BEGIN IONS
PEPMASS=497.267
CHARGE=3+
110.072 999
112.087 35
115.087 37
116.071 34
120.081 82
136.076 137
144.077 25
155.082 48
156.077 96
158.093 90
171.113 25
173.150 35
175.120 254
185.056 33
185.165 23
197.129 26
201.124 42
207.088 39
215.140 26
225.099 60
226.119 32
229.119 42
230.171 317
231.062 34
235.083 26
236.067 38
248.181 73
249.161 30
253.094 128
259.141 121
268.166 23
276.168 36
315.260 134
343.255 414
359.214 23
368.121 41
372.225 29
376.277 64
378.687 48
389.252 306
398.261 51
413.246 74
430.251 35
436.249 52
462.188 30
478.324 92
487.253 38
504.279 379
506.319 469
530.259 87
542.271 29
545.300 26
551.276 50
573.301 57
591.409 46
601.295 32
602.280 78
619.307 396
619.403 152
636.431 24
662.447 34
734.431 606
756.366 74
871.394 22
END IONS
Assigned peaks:
y1 +R: 175.120
y2 +T: 276.168
y3 +L: 389.252
y4 +N[+0.9840]: 504.279
y5 +N[+0.9840]: 619.307
y6 +H: 756.366
y6(2+): 378.687
y7 +D: 871.394
b1 +[+229.1629]-L: 343.255
b2 +Y: 506.319
b3 +L: 619.403
b4 +D: 734.431
b5(2+) +H: 436.249
b7(2+) +N[+0.9840]N[+0.9840]: 551.276
y1-NH3: 158.093
y2-NH3: 259.141
y3-NH3: 372.225
y4-NH3: 487.253
y5-H2O: 601.295
y5-NH3: 602.280
b7-H2O(2+): 542.271
a1: 315.260
a2: 478.324
a3: 591.409
internal-LT-H2O: 197.129
internal-LD-CO: 201.124
internal-LT: 215.140
internal-DH-CO: 225.099
internal-LD: 229.119
internal-N[+0.9840]N[+0.9840]: 231.062
internal-DH: 253.094
internal-DHN[+0.9840]: 368.121
Imm-H: 110.072
Imm-R-NH3: 112.087
Imm-Y: 136.076
cleaved tag: 230.171
Possible peptides:
  [+229.1629]-LYLDHN[+0.9840]N[+0.9840]LTR (confidence 99%)
Molecular formula: C63[13C]4H105N16[15N]O21
Monoisotopic mass: 1488.7775 Da
Matched intensity: 83%
Bond coverage: 9 of 9
Source protein: Fibromodulin (Fmod, P50608)
Protein positions: 160-169

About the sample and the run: This one is from Mus musculus. Sample details: strain: C57BL/6J; material: pancreatic islets.